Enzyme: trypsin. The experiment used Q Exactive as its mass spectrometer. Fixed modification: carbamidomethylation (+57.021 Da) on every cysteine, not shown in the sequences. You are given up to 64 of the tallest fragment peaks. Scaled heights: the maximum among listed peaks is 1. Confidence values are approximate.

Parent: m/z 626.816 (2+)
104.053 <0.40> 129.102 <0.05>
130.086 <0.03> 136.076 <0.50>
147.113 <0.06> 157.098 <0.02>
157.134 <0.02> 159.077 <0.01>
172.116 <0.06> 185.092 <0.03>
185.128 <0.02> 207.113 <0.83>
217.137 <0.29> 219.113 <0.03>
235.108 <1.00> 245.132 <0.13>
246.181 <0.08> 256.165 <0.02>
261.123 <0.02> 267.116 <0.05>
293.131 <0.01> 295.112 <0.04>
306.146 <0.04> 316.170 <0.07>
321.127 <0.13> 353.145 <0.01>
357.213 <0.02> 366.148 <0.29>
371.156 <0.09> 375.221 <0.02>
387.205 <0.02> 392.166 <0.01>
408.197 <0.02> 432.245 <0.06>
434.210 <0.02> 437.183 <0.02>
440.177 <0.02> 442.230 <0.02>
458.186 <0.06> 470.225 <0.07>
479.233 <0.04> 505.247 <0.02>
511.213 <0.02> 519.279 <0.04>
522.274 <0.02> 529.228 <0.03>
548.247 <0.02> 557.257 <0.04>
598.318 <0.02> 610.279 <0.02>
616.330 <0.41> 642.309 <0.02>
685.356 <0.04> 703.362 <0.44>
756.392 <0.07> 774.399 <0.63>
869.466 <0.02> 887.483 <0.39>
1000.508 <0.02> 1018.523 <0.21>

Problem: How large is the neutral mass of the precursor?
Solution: 1251.617 Da, the result of (m/z minus 1.00728) times 2.

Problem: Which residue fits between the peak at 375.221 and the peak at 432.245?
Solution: They sit 57.024 apart, and that matches glycine (G) (residue mass 57.021).

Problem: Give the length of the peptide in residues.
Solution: The peptide has 12 residues.

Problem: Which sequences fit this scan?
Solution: AYMLASPSGEVK 99%

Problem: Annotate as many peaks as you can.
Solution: 147.113 y1, 246.181 y2, 375.221 y3, 432.245 y4, 519.279 y5, 616.330 y6, 703.362 y7, 774.399 y8, 887.483 y9, 1018.523 y10, 235.108 b2, 366.148 b3, 479.233 b4, 129.102 y1-18, 130.086 y1-17, 357.213 y3-18, 598.318 y6-18, 685.356 y7-18, 756.392 y8-18, 869.466 y9-18, 1000.508 y10-18, 207.113 a2, 157.098 internal SP-28, 157.134 internal LA-28, 159.077 internal AS, 185.092 internal SP, 185.128 internal LA, 217.137 internal ML-28, 245.132 internal ML, 267.116 internal YM-28, 295.112 internal YM, 316.170 internal MLA, 371.156 internal PSGE, 408.197 internal YML, 470.225 internal PSGEV, 104.053 imm M, 136.076 imm Y

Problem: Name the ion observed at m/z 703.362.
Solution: The identity of the m/z 703.362 peak is y7: the last 7 residues (SPSGEVK), charge 1+.

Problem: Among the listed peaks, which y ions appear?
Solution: y1, y2, y3, y4, y5, y6, y7, y8, y9 and y10.

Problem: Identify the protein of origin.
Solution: Lipoprotein (MXAN_6660, Q1CXU6), residues 153 to 164.

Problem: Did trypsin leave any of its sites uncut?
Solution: Zero.